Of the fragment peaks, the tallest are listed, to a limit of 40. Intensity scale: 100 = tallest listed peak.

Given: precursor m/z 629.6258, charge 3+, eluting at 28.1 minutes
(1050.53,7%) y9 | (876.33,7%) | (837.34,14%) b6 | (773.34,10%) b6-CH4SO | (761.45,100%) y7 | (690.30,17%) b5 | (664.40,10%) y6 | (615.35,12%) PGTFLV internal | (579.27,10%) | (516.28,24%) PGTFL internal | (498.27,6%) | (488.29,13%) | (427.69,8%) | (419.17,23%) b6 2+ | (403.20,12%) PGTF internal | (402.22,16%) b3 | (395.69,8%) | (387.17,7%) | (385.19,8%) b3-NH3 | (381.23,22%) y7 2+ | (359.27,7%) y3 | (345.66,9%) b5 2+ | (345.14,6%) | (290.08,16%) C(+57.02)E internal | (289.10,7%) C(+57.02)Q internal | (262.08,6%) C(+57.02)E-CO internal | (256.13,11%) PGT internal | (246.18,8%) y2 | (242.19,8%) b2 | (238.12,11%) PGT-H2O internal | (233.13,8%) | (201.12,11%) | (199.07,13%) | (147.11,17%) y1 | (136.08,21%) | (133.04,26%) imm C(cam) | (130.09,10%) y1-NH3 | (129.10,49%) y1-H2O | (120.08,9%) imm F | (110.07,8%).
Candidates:
1) KLC(+57.02)C(+57.02)QM(+15.99)C(+57.02)EPGTFLVK (0.99)
Molecular formula: C79H131N21O24S4 | Monoisotopic mass: 1885.8559 Da | Cleavages seen: 9 of 14 | From protein: CD27 antigen (CD27, P26842) | Observed mass: 1885.856 Da

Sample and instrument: The origin of the sample is Homo sapiens. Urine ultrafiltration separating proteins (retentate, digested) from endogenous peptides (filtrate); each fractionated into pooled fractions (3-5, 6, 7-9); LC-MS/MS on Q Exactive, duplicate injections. Sample details: material: urine; clinical group: healthy; extract: protein fraction (ultrafiltration retentate, digested); fraction: fraction 6; method: LC-MS/MS, Q Exactive. Fragmentation was done with HCD.